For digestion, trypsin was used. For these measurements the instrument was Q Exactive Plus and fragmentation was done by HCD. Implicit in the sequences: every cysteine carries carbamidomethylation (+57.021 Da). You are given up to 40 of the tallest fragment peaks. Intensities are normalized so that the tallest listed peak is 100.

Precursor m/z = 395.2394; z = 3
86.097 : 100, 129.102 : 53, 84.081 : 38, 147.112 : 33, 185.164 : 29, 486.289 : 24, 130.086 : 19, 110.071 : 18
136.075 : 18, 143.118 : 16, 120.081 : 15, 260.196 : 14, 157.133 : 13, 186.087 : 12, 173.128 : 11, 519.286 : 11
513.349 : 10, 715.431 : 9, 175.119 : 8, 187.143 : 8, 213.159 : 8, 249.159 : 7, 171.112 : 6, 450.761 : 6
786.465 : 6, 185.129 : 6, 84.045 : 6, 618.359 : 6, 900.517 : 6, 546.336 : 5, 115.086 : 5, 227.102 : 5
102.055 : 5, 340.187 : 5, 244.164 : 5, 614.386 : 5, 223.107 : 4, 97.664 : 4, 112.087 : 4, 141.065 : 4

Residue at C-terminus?
It is lysine (K).

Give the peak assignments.
147.112 y1 +K
260.196 y2 +I
486.289 y4 +PE
614.386 y5 +K
715.431 y6 +T
786.465 y7 +A
900.517 y8 +N
450.761 y8^2+
213.159 b2 +VL
129.102 y1-18
130.086 y1-17
185.164 a2
157.133 internal-LA-28
185.129 internal-LA
186.087 internal-AN
227.102 internal-PE
340.187 internal-PEI
84.045 Imm-E-18
84.081 Imm-K-17
86.097 Imm-L/I
102.055 Imm-E

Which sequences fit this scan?
VLANATKPEIK (very strong)

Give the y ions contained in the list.
y1, y2, y4, y5, y6, y7 and y8.